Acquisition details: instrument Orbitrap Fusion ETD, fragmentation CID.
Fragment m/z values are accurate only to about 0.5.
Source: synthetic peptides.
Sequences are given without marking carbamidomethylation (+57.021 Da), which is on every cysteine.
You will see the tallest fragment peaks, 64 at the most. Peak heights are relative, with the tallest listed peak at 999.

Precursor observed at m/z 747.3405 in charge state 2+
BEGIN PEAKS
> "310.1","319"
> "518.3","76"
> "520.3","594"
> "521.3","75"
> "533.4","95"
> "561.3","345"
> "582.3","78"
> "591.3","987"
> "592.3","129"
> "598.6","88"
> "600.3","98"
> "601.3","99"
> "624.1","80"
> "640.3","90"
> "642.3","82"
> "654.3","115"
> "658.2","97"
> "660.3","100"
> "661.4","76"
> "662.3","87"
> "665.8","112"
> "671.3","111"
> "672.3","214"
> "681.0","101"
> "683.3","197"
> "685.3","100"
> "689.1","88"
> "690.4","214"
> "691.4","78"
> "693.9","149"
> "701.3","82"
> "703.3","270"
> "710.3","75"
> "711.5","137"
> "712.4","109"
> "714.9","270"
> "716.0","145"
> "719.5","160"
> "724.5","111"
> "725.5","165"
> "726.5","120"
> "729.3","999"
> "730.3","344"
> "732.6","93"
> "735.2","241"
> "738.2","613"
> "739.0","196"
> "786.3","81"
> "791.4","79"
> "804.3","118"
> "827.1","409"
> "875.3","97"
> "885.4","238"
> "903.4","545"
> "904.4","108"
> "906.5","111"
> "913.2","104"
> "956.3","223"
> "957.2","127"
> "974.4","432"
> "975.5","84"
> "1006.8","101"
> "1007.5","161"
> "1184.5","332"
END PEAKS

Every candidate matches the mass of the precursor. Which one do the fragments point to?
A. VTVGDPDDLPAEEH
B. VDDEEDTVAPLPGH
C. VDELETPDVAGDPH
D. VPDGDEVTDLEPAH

VDDEEDTVAPLPGH, option B.

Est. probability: 99%
Peaks accounted for: 310.1: y(3), 520.3: y(5), 591.3: y(6), 690.4: y(7), 791.4: y(8), 906.5: y(9), 518.3: y(10)++, 640.3: y(12)++, 703.3: b(6), 804.3: b(7), 903.4: b(8), 974.4: b(9), 1184.5: b(11), 786.3: b(7)-H2O, 885.4: b(8)-H2O, 956.3: b(9)-H2O, 875.3: a(8), 738.2: parent-H2O++, 521.3: y(5) isotope, 592.3: y(6) isotope, 691.4: y(7) isotope, 904.4: b(8) isotope, 957.2: b(9)-H2O isotope, 975.5: b(9) isotope